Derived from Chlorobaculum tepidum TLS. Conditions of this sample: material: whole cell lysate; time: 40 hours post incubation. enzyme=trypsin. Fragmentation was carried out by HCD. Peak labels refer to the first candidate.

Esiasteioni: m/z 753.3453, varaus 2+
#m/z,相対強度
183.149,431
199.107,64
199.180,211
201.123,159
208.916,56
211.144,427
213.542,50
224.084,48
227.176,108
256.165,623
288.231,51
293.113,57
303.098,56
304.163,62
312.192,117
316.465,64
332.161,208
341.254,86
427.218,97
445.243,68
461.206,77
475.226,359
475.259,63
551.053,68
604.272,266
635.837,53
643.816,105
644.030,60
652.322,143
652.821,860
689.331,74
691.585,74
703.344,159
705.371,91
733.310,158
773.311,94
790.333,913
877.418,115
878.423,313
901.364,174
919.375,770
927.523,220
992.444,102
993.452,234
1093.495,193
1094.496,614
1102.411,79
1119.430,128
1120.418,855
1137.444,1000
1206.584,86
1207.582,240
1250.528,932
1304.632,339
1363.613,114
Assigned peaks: 304.163 is y2, 475.226 is y4, 604.272 is y5, 733.310 is y6, 790.333 is y7, 919.375 is y8, 1137.444 is y9, 1250.528 is y10, 1363.613 is y11, 256.165 is b3, 773.311 is y7-17, 901.364 is y8-18, 1119.430 is y9-18, 1120.418 is y9-17, 199.180 is II-28 internal, 227.176 is II internal, 332.161 is IW(diox) internal, 445.243 is IIW(diox) internal, 461.206 is IW(diox)E internal
Candidates: {"AAIIW(diox)EGEEGNER": "90%"}
PTMs: dioxidation on W5
Precursor mass error: -2.2 ppm
Bond coverage: 9 of 12
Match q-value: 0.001
Species: Chlorobaculum tepidum
Measured neutral mass: 1504.676 Da
Stretches of unproven order: G10-N11, E12-R13